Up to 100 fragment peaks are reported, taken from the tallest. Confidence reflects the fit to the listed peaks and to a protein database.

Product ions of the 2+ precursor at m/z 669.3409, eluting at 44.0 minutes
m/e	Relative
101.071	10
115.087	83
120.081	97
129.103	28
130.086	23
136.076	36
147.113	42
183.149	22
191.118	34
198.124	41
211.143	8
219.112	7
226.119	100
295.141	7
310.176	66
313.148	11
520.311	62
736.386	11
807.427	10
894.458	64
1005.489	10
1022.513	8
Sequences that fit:
- FAPQSASEPIYK (99%)
Formula: C62H92N14O19 | Calculated mass: 1336.6663 Da
Explained peaks:
ion	m/z
immonium Q	101.071
immonium F	120.081
y1-H2O	129.103
y1-NH3	130.086
immonium Y	136.076
y1	147.113
int PI-CO	183.149
a2	191.118
int PQ-CO	198.124
int PI	211.143
b2	219.112
int PQ	226.119
int PQS-H2O	295.141
y2	310.176
int PQS	313.148
y4	520.311
y6	736.386
y7	807.427
y8	894.458
y9-NH3	1005.489
y9	1022.513

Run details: organism=Microbacterium sp. LEw-1055. The sample: strain: Viu22. Protein cleavage by trypsin. Instrument | Q Exactive HF.